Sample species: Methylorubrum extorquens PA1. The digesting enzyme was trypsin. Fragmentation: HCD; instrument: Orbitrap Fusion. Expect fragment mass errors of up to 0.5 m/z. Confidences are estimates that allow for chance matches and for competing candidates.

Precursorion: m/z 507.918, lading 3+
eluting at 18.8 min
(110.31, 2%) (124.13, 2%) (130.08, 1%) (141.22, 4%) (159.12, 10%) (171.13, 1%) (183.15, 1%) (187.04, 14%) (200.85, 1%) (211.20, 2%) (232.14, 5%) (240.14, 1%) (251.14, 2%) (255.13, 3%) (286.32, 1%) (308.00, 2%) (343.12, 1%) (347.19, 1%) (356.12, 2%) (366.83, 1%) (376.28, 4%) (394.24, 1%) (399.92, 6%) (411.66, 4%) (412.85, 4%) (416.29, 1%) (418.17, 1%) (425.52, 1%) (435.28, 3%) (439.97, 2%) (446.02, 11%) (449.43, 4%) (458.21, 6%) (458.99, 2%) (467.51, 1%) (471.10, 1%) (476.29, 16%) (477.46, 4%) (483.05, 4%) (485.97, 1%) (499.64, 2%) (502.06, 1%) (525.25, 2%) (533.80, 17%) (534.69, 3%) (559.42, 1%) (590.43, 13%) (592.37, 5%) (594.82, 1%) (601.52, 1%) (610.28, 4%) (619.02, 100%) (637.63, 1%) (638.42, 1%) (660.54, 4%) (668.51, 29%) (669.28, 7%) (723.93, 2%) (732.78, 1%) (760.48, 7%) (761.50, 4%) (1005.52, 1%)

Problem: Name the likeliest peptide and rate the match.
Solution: GEVGLDEAHRPEGR
Certainty: 99%

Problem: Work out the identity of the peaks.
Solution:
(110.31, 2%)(?) (124.13, 2%)(?) (130.08, 1%)(?) (141.22, 4%)(?) (159.12, 10%)(a2) (171.13, 1%)(?) (183.15, 1%)(?) (187.04, 14%)(b2) (200.85, 1%)(?) (211.20, 2%)(?) (232.14, 5%)(y2) (240.14, 1%)(?) (251.14, 2%)(?) (255.13, 3%)(?) (286.32, 1%)(?) (308.00, 2%)(?) (343.12, 1%)(?) (347.19, 1%)(?) (356.12, 2%)(?) (366.83, 1%)(?) (376.28, 4%)(y6^2+) (394.24, 1%)(?) (399.92, 6%)(?) (411.66, 4%)(y7^2+) (412.85, 4%)(?) (416.29, 1%)(?) (418.17, 1%)(?) (425.52, 1%)(?) (435.28, 3%)(?) (439.97, 2%)(?) (446.02, 11%)(y12^3+ or b9-18^2+) (449.43, 4%)(?) (458.21, 6%)(y4) (458.99, 2%)(?) (467.51, 1%)(?) (471.10, 1%)(?) (476.29, 16%)(y8^2+) (477.46, 4%)(?) (483.05, 4%)(?) (485.97, 1%)(?) (499.64, 2%)(?) (502.06, 1%)(?) (525.25, 2%)(?) (533.80, 17%)(y9^2+) (534.69, 3%)(?) (559.42, 1%)(?) (590.43, 13%)(y10^2+) (592.37, 5%)(?) (594.82, 1%)(?) (601.52, 1%)(?) (610.28, 4%)(?) (619.02, 100%)(y11^2+) (637.63, 1%)(?) (638.42, 1%)(?) (660.54, 4%)(?) (668.51, 29%)(y12^2+) (669.28, 7%)(?) (723.93, 2%)(?) (732.78, 1%)(?) (760.48, 7%)(?) (761.50, 4%)(?) (1005.52, 1%)(?)

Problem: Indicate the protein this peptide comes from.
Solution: DUF2125 domain-containing protein (BK022_08110, A0A1S1P8T8), residues 267 to 280; number of other genes with the same peptide: 1.

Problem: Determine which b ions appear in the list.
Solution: b2.